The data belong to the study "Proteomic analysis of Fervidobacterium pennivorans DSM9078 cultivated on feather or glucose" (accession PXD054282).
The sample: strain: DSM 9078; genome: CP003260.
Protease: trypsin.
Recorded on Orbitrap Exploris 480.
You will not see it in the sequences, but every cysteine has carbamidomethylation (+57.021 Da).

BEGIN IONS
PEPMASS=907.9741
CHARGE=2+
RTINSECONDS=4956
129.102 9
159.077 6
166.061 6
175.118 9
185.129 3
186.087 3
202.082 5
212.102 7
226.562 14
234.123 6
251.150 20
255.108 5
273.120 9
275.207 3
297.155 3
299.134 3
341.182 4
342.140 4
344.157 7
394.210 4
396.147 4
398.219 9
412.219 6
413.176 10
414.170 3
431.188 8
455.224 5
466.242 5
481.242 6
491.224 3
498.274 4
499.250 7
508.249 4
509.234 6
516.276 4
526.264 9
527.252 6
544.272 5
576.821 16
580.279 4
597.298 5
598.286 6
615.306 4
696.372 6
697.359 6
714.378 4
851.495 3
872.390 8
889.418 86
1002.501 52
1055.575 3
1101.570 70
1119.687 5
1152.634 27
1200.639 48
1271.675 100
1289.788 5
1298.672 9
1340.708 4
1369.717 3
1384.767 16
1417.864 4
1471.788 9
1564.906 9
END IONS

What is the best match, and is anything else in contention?
* ASANSIAVVIPYYGYAR: 99%

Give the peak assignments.
b(2) (159.077), y(1) (175.118), int. IA (185.129), int. AN (186.087), int. NS (202.082), b(3)-H2O (212.102), int. SAN-H2O (255.108), int. SAN (273.120), b(4) (344.157), b(5)-H2O (413.176), b(5) (431.188), y(4) (466.242), a(6) (516.276), b(6)-H2O (526.264), b(6) (544.272), b(7)-H2O (597.298), b(7)-NH3 (598.286), b(7) (615.306), b(8)-H2O (696.372), b(8) (714.378), y(7)-NH3 (872.390), y(7) (889.418), y(8) (1002.501), y(9) (1101.570), y(10) (1200.639), y(11) (1271.675), y(12) (1384.767), y(13) (1471.788)

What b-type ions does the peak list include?
b2, b4, b5, b6, b7 and b8.

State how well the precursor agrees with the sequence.
Computed m/z 907.9754, giving -1.5 ppm error.